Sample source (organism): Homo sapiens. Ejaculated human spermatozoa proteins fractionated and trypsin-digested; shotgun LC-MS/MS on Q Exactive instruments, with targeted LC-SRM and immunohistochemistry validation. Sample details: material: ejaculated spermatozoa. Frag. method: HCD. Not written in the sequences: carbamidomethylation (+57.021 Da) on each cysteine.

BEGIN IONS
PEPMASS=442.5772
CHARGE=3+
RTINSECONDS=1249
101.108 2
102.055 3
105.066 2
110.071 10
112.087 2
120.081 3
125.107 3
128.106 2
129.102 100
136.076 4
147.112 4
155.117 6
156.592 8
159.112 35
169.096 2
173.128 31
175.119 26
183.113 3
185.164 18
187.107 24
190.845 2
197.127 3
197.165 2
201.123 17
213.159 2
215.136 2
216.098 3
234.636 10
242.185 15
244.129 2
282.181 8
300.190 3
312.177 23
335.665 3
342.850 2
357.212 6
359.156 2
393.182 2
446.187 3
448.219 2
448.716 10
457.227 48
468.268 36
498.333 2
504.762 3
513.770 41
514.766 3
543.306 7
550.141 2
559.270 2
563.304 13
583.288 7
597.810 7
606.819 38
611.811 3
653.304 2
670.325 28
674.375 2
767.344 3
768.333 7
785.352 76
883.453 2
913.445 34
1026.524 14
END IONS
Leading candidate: LSVLKDSDGVHR
Certainty: very strong, 99%
Precursor error: -0.1 ppm; Backbone bonds with an ion: 10 of 11; Measured neutral mass: 1324.710 Da
What each peak is: y1 +R (175.12), y2 +H (312.18), y2²⁺ (156.59), y4 +GV (468.27), y4²⁺ (234.64), y5 +D (583.29), y6 +S (670.33), y6²⁺ (335.67), y7 +D (785.35), y7²⁺ (393.18), y8 +K (913.45), y8²⁺ (457.23), y9 +L (1026.52), y9²⁺ (513.77), y9³⁺ (342.85), y10²⁺ +V (563.30), y11²⁺ +S (606.82), b2 +LS (201.12), b3 +V (300.19), y6-NH3 (653.30), y7-H2O (767.34), y7-NH3 (768.33), y8-H2O²⁺ (448.22), y8-NH3²⁺ (448.72), y9-H2O²⁺ (504.76), y11-H2O²⁺ (597.81), b2-H2O (183.11), b3-H2O (282.18), a2 (173.13), internal SV-CO (159.11), internal SV-H2O (169.10), internal VL-CO (185.16), internal SV (187.11), internal VL (213.16), internal LK (242.19), internal KD (244.13), internal LKD (357.21), internal SDGV (359.16), internal KDSD (446.19), immonium K (101.11), immonium H (110.07), immonium R-NH3 (112.09)